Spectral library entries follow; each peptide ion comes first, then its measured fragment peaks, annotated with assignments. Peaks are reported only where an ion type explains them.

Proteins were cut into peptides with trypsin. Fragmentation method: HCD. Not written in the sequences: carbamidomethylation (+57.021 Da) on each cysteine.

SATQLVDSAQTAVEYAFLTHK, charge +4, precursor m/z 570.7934
```text
- 145.097;16 int(AT-CO)
- 159.076;49 b2
- 173.092;32 int(AT)
- 212.103;26 int(TQ-H2O)
- 229.118;16 int(VE)
- 230.113;67 int(TQ)
- 239.114;18 int(TH)
- 242.113;20 b3-H2O
- 260.122;15 b3
- 266.161;19 y2-H2O
- 283.139;17 int(ATQ-H2O)
- 284.171;51 y2
- 301.150;16 int(ATQ)
- 343.197;18 int(TQL)
- 370.171;42 b4-H2O
- 385.219;57 y3
- 388.183;37 b4
- 483.258;34 b5-H2O
- 484.243;24 b5-NH3
- 498.303;42 y4
- 501.266;55 b5
- 645.371;63 y5
- 695.361;19 y12-H2O²⁺
- 695.858;19 y12-NH3²⁺
- 716.409;61 y6
- 784.381;15 b8-H2O
- 879.472;85 y7
- 990.503;16 y8-H2O
- 1008.513;100 y8
- 1107.580;59 y9
- 1178.617;37 y10
- 1279.677;26 y11
```
Probability correct: 0.99

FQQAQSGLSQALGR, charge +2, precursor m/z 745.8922
```text
- 175.119;14 y1
- 200.102;8 int(QA)
- 232.140;11 y2
- 259.108;11 b2-NH3
- 276.134;76 b2
- 345.225;10 y3
- 404.193;31 b3
- 416.261;22 y4
- 475.229;14 b4
- 631.354;40 y6
- 801.462;58 y8
- 888.488;100 y9
- 1016.539;47 y10
- 1017.544;53 y10 13C
- 1087.591;79 y11
- 1198.611;29 y12-NH3
- 1215.637;96 y12
```
Probability correct: 0.99

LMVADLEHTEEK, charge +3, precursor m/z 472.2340
```text
- 143.118;27 int(VA-CO)
- 147.113;17 y1
- 171.112;22 int(VA)
- 203.121;45 int(MV-CO)
- 217.136;100 a2
- 231.116;16 int(MV)
- 245.131;26 b2
- 258.143;16 y2-H2O
- 276.154;18 y2
- 286.138;22 int(VAD)
- 443.218;15 y7²⁺
- 497.195;11 int(EHTE)
- 500.732;17 y8²⁺
- 506.244;26 y4
- 536.250;41 y9²⁺
- 585.786;23 y10²⁺
- 625.294;14 y5-H2O
- 643.304;34 y5
- 754.334;8 y6-H2O
- 772.345;28 y6
- 885.429;23 y7
- 982.447;10 y8-H2O
- 1000.454;42 y8
- 1071.491;53 y9
```
Probability correct: 0.99

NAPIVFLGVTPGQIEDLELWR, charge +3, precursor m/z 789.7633
```text
- 158.092;29 a2
- 175.118;19 y1
- 183.149;19 int(PI-CO)
- 186.087;17 b2
- 201.122;9 int(VT)
- 211.144;29 int(PI)
- 255.143;9 a3
- 283.140;73 b3
- 310.213;32 int(PIV)
- 361.197;23 y2
- 368.230;10 a4
- 384.189;11 int(TPGQ)
- 396.225;20 b4
- 457.281;19 int(PIVF)
- 474.281;35 y3
- 495.296;13 b5
- 570.362;10 int(PIVFL)
- 603.324;29 y4
- 627.387;15 int(PIVFLG)
- 669.841;10 y11-NH3²⁺
- 678.348;40 y11²⁺
- 678.852;42 y11²⁺ 13C
- 716.407;40 y5
- 728.877;10 y12²⁺
- 729.379;10 y12²⁺ 13C
- 795.438;9 b8-NH3
- 812.466;12 b8
- 831.435;43 y6
- 960.476;100 y7
- 1073.559;53 y8
- 1201.631;6 y9
- 1202.628;6 y9 13C
- 1258.650;33 y10
- 1355.698;79 y11
```
Probability correct: 0.99

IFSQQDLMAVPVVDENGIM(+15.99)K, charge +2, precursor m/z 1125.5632
```text
- 216.098;12 int(SQ)
- 233.165;7 a2
- 261.160;15 b2
- 344.156;5 int(SQQ)
- 459.183;7 int(SQQD)
- 464.254;5 y4
- 578.292;6 y5
- 707.349;10 y6
- 719.340;13 b6
- 822.366;7 y7
- 921.439;14 y8
- 1034.494;5 b9
- 1053.556;52 y10-CH4SO
- 1100.540;11 y10-NH3
- 1117.556;100 y10
- 1216.630;20 y11
- 1223.657;16 y12-CH4SO
- 1287.664;20 y12
- 1418.689;14 y13
- 1531.782;7 y14
```
Probability correct: 0.99